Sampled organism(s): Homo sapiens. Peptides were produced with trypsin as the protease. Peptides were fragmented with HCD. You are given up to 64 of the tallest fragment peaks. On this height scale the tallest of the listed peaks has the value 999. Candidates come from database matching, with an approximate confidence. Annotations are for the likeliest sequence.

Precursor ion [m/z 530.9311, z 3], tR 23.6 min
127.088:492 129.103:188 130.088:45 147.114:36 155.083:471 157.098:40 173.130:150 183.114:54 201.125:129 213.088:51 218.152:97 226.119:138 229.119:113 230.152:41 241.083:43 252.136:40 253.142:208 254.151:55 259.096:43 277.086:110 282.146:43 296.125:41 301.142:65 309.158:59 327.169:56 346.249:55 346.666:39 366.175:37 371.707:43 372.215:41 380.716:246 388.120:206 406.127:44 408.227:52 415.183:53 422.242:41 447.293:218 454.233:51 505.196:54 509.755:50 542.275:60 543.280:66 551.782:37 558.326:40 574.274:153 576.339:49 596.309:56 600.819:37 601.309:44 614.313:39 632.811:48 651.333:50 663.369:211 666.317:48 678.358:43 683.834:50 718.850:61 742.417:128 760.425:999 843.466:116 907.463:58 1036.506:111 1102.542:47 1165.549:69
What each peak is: a2 (127.09), y1-18 (129.10), y1-17 (130.09), y1 (147.11), b2 (155.08), y2-17 (201.13), y2 (218.15), b3 (226.12), internal VE (229.12), internal TK (230.15), internal EE-18 (241.08), internal EE (259.10), internal EM[Oxidation] (277.09), b4-18 (309.16), b4 (327.17), y3 (346.25), y7-18^2 (371.71), y7^2 (380.72), internal EEM[Oxidation]-18 (388.12), internal EEM[Oxidation] (406.13), b5-18 (408.23), internal PSET (415.18), y4 (447.29), y8^2 (454.23), internal VEEM[Oxidation] (505.20), y9-18^2 (509.76), internal PSETK (543.28), y5-18 (558.33), y10-18^2 (574.27), y5 (576.34), y11^2 (632.81), y6 (663.37), b7-18 (666.32), y13^2 (718.85), y7-18 (742.42), y7 (760.43), y8-64 (843.47), y8 (907.46), y9 (1036.51), y10 (1165.55)
Proposed peptide: GPATVEEM[Oxidation]PSETKAK
Est. probability: 99%
Elemental formula: C66H111N17O26S
Matched intensity: 79%
Backbone bonds with an ion: 13 of 14
From protein: PDZ domain-containing protein GIPC2 (GIPC2, Q8TF65)
Protein's organism: Homo sapiens
Residues whose order the peaks leave open: G1-P2